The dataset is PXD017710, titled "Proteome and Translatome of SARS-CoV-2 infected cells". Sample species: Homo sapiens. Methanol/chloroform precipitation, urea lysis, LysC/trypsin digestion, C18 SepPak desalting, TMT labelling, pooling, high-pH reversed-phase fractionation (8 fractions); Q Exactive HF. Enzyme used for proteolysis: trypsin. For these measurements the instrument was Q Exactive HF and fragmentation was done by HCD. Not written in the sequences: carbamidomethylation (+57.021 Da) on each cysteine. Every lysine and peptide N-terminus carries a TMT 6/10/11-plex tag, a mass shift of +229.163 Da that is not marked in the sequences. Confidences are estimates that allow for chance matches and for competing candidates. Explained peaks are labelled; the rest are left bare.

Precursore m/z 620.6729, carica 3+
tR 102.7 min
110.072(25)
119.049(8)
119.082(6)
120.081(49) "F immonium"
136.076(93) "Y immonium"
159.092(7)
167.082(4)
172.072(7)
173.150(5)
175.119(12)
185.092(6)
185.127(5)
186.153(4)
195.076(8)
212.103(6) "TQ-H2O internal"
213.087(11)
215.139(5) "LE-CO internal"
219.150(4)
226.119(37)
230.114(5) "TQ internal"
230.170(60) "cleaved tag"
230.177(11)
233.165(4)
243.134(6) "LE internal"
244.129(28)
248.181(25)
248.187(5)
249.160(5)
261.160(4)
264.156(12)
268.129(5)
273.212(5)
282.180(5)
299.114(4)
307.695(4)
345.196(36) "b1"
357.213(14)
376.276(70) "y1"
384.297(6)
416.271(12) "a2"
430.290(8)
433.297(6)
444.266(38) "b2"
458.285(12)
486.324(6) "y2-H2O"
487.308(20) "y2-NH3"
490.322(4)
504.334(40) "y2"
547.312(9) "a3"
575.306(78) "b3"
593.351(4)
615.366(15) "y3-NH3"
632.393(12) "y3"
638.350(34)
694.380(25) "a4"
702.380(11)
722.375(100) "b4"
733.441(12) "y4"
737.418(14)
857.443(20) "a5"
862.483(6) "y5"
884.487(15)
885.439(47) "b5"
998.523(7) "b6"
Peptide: DVMFYLETQQK [0.99]
Calculated mass: 1858.9905 Da; Precursor error: +3.4 ppm; Share of listed intensity explained: 66%; Bond coverage: 10 of 10; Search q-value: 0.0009; From protein: BRCA1-associated protein (BRAP, Q7Z569); Position in protein: 535-545; Species: Homo sapiens; Measured neutral mass: 1858.997 Da; Order taken from the database: none